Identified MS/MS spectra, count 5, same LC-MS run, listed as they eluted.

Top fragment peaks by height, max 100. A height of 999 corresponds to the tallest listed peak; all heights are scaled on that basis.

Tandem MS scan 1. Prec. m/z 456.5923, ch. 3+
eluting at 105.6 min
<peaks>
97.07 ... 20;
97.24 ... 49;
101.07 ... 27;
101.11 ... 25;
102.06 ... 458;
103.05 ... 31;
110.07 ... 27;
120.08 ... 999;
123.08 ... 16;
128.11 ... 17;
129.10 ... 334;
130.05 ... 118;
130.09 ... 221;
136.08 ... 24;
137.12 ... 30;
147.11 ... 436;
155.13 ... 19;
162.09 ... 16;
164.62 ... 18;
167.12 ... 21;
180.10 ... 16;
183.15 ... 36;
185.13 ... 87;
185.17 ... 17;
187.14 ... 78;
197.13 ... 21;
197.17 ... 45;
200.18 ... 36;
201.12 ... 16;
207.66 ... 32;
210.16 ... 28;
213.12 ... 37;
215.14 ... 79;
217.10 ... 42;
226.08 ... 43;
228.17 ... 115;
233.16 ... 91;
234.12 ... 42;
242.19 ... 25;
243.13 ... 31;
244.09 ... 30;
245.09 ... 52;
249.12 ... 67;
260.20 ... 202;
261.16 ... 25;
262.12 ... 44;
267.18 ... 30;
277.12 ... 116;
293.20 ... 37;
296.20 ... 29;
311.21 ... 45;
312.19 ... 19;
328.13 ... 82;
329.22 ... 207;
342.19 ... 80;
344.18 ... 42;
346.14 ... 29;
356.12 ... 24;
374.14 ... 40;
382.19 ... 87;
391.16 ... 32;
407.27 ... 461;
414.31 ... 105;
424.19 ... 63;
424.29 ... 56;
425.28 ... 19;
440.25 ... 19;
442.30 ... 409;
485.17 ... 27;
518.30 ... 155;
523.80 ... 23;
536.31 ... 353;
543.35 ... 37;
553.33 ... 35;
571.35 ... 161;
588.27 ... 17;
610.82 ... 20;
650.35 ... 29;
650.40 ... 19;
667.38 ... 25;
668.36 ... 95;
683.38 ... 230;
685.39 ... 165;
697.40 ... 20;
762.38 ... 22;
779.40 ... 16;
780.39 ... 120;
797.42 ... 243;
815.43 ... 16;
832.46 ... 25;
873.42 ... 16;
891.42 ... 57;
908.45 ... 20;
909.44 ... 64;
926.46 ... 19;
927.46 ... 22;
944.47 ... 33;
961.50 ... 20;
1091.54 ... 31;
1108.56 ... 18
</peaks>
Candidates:
1. KVTLENFEFLK (confidence 0.99)
Molecular formula: C65H102N14O18
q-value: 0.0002
What each peak is:
120.08 Imm-F
407.27 y3
102.06 Imm-E
147.11 y1
442.30 b4
536.31 y4
129.10 y1-H2O
797.42 y6
683.38 y5
130.09 y1-NH3
329.22 b3
260.20 y2
685.39 b6
571.35 b5
518.30 y4-H2O
780.39 y6-NH3
277.12 internal FE
228.17 b2
414.31 a4
668.36 b6-NH3
233.16 internal FL-CO
342.19 y5^2+
215.14 internal TL
187.14 internal TL-CO
249.12 internal FE-CO
909.44 y7-NH3
424.19 internal FEF
424.29 b4-H2O
311.21 b3-H2O
262.12 internal NF
226.08 internal EN-H2O
234.12 internal NF-CO
344.18 internal TLE
543.35 a5
200.18 a2
553.33 b5-H2O
944.47 b8-NH3
391.16 internal ENF
243.13 internal LE
1091.54 b9-NH3
244.09 internal EN
210.16 b2-H2O
242.19 y2-H2O
261.16 internal FL
101.11 a1
667.38 b6-H2O
832.46 b7
927.46 y7 M+1
197.13 internal TL-H2O
961.50 b8
908.45 y7-H2O
425.28 b4-NH3
926.46 y7
312.19 b3-NH3
1108.56 b9
815.43 b7-NH3
201.12 internal VT
779.40 y6-H2O

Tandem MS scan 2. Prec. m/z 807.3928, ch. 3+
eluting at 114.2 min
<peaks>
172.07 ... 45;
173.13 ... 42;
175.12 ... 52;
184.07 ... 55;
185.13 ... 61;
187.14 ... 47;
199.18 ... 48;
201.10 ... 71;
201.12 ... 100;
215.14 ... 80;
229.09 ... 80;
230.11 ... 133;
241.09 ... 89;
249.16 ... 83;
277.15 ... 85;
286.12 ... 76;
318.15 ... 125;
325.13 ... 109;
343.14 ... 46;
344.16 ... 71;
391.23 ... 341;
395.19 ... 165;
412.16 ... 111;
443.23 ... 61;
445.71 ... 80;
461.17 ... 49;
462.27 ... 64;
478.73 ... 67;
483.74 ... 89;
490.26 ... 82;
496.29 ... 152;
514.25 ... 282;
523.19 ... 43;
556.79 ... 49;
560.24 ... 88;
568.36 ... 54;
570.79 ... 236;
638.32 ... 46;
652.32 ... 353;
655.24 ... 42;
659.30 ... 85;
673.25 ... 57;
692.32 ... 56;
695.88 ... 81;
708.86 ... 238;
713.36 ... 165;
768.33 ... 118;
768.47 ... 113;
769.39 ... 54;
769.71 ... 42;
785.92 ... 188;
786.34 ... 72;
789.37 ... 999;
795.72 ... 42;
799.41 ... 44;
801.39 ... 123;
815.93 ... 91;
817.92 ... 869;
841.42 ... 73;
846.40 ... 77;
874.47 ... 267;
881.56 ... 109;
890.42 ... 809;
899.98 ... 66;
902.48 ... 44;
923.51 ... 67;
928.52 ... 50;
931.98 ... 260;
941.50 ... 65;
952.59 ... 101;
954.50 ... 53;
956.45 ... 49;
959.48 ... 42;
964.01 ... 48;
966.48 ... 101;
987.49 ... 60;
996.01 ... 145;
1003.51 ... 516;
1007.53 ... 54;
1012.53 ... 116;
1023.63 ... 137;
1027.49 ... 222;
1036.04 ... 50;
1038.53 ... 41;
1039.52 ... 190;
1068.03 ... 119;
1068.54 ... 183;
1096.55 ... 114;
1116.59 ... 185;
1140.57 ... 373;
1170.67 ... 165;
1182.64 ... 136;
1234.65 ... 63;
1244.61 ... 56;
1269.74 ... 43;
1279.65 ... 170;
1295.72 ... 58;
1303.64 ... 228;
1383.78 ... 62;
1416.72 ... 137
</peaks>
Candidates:
1. GGGGGGSQDLPM(+15.99)RPVDFSNLAPFK (confidence 0.99)
Molecular formula: C105H162N30O34S
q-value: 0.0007
Protein: ATP-dependent RNA helicase p62 (Rm62, P19109)
What each peak is:
817.92 y14^2+
391.23 y3
874.47 y15^2+
931.98 y16^2+
1039.52 y18^2+
785.92 y14-CH4SO^2+
1068.54 y19^2+ M+1
996.01 y17^2+
801.39 precursor-H2O^3+
1068.03 y19^2+
768.33 b10-H2O
1096.55 y20^2+
412.16 b7-H2O
325.13 b6-H2O
277.15 y2-NH3
695.88 y12^2+
229.09 b4
286.12 b5
786.34 b10
201.10 a4
923.51 y8
899.98 y16-CH4SO^2+
462.27 y4
1234.65 y11
987.49 y17-NH3^2+
673.25 b9
769.39 y13^2+
1007.53 y18-CH4SO^2+
1036.04 y19-CH4SO^2+
964.01 y17-CH4SO^2+
343.14 b6
172.07 b3
655.24 b9-H2O
1038.53 y9
Looks chimeric with: REPLPTM(+15.99)DAIYLITPSDESVR/3 at m/z 807.08, with y1 175.12, y4 490.26, b4 496.29, y6 692.32, y7 789.37, y8 890.42, b8 956.45, y9 1003.51, b9 1027.49, y10 1116.59, b10 1140.57, y11 1279.65, b11 1303.64, b12 1416.72

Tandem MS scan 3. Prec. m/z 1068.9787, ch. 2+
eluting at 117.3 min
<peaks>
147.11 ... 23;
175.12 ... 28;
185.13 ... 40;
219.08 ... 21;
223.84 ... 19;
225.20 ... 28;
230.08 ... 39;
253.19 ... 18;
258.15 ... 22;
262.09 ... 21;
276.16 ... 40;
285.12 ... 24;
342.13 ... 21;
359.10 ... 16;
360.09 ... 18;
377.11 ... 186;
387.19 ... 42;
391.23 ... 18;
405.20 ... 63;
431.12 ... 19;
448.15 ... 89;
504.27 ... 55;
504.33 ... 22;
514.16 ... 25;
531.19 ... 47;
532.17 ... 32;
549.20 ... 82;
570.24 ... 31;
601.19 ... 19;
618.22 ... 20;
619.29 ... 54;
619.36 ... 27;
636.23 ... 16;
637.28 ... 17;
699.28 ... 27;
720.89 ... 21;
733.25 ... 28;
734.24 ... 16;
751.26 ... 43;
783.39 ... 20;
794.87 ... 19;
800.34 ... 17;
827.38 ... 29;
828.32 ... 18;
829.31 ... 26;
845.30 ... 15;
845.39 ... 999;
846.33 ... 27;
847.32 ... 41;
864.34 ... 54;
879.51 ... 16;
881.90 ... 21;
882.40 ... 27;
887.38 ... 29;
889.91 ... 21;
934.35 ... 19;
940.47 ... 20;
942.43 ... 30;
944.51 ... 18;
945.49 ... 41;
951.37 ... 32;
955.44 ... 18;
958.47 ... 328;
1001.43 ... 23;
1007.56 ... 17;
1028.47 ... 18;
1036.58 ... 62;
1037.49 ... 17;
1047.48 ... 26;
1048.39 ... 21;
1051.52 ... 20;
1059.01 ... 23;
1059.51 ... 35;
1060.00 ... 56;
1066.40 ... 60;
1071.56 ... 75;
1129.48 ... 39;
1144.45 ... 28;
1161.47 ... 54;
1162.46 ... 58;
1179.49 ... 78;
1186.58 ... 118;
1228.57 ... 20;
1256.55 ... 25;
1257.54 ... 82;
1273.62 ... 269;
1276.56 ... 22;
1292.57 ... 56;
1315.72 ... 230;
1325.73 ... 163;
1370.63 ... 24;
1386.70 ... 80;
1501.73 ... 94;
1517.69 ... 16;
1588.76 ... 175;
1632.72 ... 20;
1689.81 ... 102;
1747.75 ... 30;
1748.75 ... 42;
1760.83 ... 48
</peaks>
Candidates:
1. DNM(+15.99)ATSDLSDILPEDVEEK (confidence 0.99)
Molecular formula: C87H141N21O39S
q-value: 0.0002
What each peak is:
845.39 y7
958.47 y8
1273.62 y11
377.11 b3
1588.76 y14
1186.58 y10
1689.81 y15
1501.73 y13
448.15 b4
549.20 b5
1386.70 y12
1179.49 b11
1071.56 y9
405.20 y3
1066.40 b10
1162.46 b11-NH3
1292.57 b12
504.27 y4
619.29 y5
864.34 b8
1161.47 b11-H2O
1760.83 y16
531.19 b5-H2O
751.26 b7
387.19 y3-H2O
847.32 b8-NH3
276.16 y2
230.08 b2
951.37 b9
532.17 b5-NH3
570.24 internal PEDVE
827.38 y7-H2O
887.38 b9-CH4SO
733.25 b7-H2O
846.33 b8-H2O
699.28 internal PEDVEE
147.11 y1
258.15 y2-H2O
219.08 internal M(+15.99)A
1048.39 b10-H2O
262.09 internal NM(+15.99)
342.13 internal PED
940.47 y8-H2O
618.22 b6-H2O
1228.57 b12-CH4SO
934.35 b9-NH3
431.12 b4-NH3
360.09 b3-NH3
800.34 b8-CH4SO
636.23 b6
359.10 b3-H2O
734.24 b7-NH3

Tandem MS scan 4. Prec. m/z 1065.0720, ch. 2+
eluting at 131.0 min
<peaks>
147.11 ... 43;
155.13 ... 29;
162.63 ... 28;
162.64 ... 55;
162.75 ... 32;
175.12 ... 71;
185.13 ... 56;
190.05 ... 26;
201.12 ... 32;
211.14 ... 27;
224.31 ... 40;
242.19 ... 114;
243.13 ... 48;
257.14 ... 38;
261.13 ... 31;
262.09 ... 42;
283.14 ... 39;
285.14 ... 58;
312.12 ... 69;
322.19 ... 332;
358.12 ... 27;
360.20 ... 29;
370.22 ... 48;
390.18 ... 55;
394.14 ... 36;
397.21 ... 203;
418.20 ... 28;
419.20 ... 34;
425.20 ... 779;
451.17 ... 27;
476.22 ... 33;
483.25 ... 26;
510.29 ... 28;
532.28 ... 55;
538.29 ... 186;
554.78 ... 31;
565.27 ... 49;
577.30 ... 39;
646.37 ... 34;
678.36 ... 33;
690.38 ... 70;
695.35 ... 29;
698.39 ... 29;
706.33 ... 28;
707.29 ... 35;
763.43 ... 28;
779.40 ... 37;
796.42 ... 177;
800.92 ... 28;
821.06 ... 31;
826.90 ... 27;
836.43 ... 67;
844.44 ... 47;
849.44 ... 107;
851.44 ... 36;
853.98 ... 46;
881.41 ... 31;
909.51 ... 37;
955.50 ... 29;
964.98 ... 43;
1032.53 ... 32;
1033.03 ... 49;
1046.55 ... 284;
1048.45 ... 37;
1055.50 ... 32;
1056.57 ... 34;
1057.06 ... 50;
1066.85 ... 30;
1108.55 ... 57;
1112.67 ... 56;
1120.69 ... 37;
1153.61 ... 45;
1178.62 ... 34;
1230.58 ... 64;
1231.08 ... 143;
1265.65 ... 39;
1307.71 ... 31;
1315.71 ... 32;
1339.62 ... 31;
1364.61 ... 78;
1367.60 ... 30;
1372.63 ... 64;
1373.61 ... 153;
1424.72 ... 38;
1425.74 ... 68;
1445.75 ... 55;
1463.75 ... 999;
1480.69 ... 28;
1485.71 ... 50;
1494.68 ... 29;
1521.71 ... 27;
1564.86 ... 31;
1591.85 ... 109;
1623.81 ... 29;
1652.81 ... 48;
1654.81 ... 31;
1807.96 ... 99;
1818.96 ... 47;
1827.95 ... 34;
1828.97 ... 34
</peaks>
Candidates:
1. (-17.03)-QAELLKPTSTQISAIQDFR (confidence 0.99)
Molecular formula: C94H153N25O31
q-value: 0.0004
Protein: Adenylyl cyclase-associated protein (capt, Q9VPX6)
What each peak is:
1463.75 y13
425.20 b4
322.19 y2
397.21 a4
538.29 b5
796.42 y14^2+
242.19 internal LK
1591.85 y14
1807.96 b17
175.12 y1
312.12 b3
836.43 y7
185.13 internal AI
1445.75 y13-H2O
565.27 y4
243.13 internal EL
1265.65 y11
909.51 y16^2+
1178.62 y10
419.20 y3-H2O
678.36 y5
201.12 internal IS
1564.86 b15
763.43 b7
418.20 internal TSTQ
510.29 a5

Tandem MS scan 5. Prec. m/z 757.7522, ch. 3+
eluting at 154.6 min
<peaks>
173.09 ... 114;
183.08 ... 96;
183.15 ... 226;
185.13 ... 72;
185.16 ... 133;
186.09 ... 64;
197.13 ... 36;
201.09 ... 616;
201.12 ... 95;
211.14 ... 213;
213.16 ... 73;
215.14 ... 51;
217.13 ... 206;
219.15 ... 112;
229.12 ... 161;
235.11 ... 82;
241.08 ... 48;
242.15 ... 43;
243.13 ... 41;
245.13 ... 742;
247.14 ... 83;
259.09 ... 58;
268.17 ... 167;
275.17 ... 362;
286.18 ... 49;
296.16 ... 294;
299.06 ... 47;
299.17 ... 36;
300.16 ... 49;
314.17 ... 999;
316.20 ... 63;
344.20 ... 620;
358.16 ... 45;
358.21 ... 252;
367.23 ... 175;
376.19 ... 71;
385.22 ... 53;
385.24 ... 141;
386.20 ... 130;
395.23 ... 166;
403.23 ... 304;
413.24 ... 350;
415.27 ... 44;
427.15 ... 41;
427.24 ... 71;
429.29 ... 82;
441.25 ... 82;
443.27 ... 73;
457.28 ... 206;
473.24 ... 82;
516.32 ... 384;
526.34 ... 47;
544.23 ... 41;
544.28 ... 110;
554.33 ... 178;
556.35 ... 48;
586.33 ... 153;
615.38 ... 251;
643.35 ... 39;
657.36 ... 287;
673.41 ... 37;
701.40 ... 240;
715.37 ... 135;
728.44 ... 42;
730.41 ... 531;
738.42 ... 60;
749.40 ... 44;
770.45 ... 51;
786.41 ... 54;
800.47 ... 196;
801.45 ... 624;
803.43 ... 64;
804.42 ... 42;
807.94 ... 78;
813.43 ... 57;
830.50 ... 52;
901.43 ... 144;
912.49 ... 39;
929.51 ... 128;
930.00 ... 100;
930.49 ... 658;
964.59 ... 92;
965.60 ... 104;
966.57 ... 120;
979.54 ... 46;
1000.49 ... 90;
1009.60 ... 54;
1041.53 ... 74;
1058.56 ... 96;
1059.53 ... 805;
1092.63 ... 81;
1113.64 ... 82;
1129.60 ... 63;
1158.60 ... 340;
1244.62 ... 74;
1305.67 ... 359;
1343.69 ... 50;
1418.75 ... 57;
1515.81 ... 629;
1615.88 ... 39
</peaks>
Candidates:
1. EAIVPFVPIFVEEADVIQGAK (confidence 0.99)
Molecular formula: C107H167N23O31
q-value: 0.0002
Protein: Ethanolamine kinase (eas, P54352)
What each peak is:
314.17 b3
1059.53 y10
245.13 internal PF
930.49 y9
1515.81 y14
801.45 y8
344.20 internal VPF
201.09 b2
730.41 y7
516.32 y5
275.17 y3
1305.67 y12
413.24 b4
1158.60 y11
403.23 y4
296.16 b3-H2O
657.36 b6
358.21 internal PIF
615.38 y6
701.40 internal PFVPIF
183.15 internal PI-CO
211.14 internal PI
217.13 internal PF-CO
457.28 internal IVPF
554.33 internal PFVPI
395.23 b4-H2O
229.12 internal VE
586.33 internal PIFVE
385.24 a4
715.37 internal PIFVEE
185.16 internal IV-CO
386.20 y4-NH3
966.57 b9
173.09 a2
219.15 internal FV-CO
930.00 y17^2+
183.08 b2-H2O
201.12 y2-NH3
247.14 internal FV
1113.64 b10
441.25 internal PFVP
807.94 y15^2+
1041.53 y10-H2O
213.16 internal IV
443.27 internal VPFV
185.13 internal AI
376.19 internal FVE
186.09 internal QG
738.42 b7-H2O
259.09 internal EE
1418.75 y13
385.22 y4-H2O
286.18 a3
241.08 internal EE-H2O
979.54 y18^2+
358.16 internal VEE
749.40 y14-H2O^2+
242.15 internal IQ
912.49 y9-H2O
299.17 internal IQG
197.13 internal VP

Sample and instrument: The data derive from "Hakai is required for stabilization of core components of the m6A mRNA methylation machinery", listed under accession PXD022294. The sample material stems from Drosophila melanogaster. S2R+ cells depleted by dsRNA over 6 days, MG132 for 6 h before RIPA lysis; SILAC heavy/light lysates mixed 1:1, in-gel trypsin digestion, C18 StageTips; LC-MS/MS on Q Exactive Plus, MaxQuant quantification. The sample: strain: S2R+; material: cells; silac mix: Hakai knockdown (heavy) vs lacZ control knockdown (light), forward. Digestion enzyme: trypsin. Setup: Q Exactive Plus, HCD.